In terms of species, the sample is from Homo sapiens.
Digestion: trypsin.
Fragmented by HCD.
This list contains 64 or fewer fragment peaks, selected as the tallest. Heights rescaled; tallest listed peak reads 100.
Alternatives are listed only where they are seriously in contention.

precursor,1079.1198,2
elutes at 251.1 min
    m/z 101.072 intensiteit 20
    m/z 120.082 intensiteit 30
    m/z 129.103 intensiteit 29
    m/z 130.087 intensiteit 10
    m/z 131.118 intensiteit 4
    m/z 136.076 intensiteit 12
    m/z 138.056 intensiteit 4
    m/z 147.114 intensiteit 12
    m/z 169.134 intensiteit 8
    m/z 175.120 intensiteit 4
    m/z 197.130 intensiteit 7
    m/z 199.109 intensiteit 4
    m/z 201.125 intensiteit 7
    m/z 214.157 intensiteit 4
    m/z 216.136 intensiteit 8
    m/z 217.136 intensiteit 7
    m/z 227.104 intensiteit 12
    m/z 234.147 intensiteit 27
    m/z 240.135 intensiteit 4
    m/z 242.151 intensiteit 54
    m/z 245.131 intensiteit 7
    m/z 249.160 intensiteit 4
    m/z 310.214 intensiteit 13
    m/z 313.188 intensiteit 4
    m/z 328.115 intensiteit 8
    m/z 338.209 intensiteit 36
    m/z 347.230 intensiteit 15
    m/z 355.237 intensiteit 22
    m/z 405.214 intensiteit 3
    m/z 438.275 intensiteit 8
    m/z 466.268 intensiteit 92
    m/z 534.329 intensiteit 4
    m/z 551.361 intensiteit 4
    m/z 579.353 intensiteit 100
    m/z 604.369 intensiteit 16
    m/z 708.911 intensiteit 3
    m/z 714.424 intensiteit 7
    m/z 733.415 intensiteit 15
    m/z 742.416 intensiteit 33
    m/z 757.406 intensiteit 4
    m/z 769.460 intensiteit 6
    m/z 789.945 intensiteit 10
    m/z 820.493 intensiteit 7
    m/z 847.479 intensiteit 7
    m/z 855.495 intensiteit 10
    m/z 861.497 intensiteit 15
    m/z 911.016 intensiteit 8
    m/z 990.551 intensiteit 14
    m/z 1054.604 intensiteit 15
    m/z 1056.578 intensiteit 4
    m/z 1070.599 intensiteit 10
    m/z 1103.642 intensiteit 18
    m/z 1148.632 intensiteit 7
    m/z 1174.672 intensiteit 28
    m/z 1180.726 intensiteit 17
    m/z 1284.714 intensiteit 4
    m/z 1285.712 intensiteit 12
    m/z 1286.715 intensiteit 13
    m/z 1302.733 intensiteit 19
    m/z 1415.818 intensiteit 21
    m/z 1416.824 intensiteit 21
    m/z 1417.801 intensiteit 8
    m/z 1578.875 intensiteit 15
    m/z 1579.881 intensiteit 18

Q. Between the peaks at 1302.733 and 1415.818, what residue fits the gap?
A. With a residue mass of 113.084, leucine or isoleucine (L/I) matches the gap of 113.085.

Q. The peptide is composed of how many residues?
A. The peptide has 19 residues.

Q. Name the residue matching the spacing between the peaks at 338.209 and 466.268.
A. Observed difference: 128.059. Matching residue: glutamine (Q). Residue mass: 128.059.

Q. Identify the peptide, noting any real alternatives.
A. (pyro)-QLLQLYLQALEKEGSLLSK (very strong)

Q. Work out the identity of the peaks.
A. y1 147.114 | y2 234.147 | y3 347.230 | y6 604.369 | y7 733.415 | y9 990.551 | y10 1103.642 | y11 1174.672 | y12 1302.733 | y13 1415.818 | y14 1578.875 | y14(2+) 789.945 | b3 338.209 | b4 466.268 | b5 579.353 | b6 742.416 | b7 855.495 | b9 1054.604 | y1-18 129.103 | y1-17 130.087 | y2-18 216.136 | y12-18 1284.714 | y12-17 1285.712 | a2 197.130 | a3 310.214 | a4 438.275 | a5 551.361 | a6 714.424 | parent-17(2+) 1070.599 | internal SL 201.125 | internal LQ-28 214.157 | internal LQ 242.151 | internal LQA 313.188 | internal LLQ 355.237 | internal QLY 405.214 | imm. Q 101.072 | imm. Y 136.076 | y12-17 M+1 1286.715 | y13 M+1 1416.824 | y14 M+1 1579.881

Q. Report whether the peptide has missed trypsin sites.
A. The enzyme failed to cut after K12, giving a count of 1.

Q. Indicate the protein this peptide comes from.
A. DNA fragmentation factor subunit alpha (DFFA, O00273), residues 190 to 208.

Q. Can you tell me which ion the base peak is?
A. m/z: 579.353 | Ion: b5 | Description: the first 5 residues (QLLQL), charge 1+